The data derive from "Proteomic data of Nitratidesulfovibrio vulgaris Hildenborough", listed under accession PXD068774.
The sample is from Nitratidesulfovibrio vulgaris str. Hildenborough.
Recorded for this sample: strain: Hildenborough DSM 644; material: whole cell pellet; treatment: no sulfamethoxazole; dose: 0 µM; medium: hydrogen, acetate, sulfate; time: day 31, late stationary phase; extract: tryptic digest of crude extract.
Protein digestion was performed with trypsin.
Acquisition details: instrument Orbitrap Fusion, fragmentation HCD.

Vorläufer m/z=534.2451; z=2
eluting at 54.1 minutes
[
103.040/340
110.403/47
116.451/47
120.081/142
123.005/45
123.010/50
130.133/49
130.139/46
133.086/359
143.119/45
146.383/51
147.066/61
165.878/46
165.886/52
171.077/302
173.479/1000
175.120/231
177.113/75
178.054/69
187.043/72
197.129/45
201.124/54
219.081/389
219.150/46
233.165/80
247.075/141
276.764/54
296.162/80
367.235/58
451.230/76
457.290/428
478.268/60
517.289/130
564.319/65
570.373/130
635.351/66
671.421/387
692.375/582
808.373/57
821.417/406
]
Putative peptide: DMEGALFER (0.99)
Modifications: none
Error: +0.3 ppm
Matched intensity: 32%
Cleavages seen: 6 of 8
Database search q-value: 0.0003
Source protein: TPR/GGDEF domain protein (DVU_2763, Q727U1)
Species: Nitratidesulfovibrio vulgaris
Annotated peaks:
m/z 120.081: Imm-F
m/z 175.120: y_1
m/z 219.081: a_2
m/z 247.075: b_2
m/z 451.230: y_3
m/z 564.319: y_4
m/z 635.351: y_5
m/z 692.375: y_6
m/z 821.417: y_7